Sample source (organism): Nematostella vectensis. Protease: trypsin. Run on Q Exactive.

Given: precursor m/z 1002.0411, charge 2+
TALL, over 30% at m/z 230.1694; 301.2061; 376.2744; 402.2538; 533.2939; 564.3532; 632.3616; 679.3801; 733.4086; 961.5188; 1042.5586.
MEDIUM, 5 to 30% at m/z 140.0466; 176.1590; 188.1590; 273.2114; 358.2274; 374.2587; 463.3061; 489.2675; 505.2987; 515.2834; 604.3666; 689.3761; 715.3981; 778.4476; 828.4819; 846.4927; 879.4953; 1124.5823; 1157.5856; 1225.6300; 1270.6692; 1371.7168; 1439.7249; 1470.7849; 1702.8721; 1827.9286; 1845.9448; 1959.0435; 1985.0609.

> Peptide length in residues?
Length: 14 residues.

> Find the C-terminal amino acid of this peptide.
K (lysine).

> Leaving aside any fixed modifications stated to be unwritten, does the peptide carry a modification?
Yes (a TMT 6/10/11-plex tag on the N-terminus and a TMT 6/10/11-plex tag on K14).

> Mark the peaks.
230.1694 cleaved tag; 273.2114 a1; 301.2061 b1; 374.2587 a2; 376.2744 y1; 402.2538 b2; 463.3061 y2; 505.2987 a3; 515.2834 b3-H2O; 533.2939 b3; 564.3532 y3; 604.3666 a4; 632.3616 b4; 679.3801 y4; 715.3981 b5-H2O; 733.4086 b5; 778.4476 y5; 828.4819 b6-H2O; 846.4927 b6; 879.4953 y6; 961.5188 b7; 1042.5586 y7; 1124.5823 b8; 1157.5856 y8; 1225.6300 b9; 1270.6692 y9; 1371.7168 y10; 1439.7249 b11; 1470.7849 y11; 1702.8721 y13

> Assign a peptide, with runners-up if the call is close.
* (+229.16)-ATMVTLDYTVDTSK(+229.16)	0.99

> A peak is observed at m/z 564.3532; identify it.
m/z 564.3532 is y3: the last 3 residues (TSK), charge 1+.

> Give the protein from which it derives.
Glycine N-methyltransferase (NEMVEDRAFT_v1g173936, A7SSQ7), residues 214 to 227.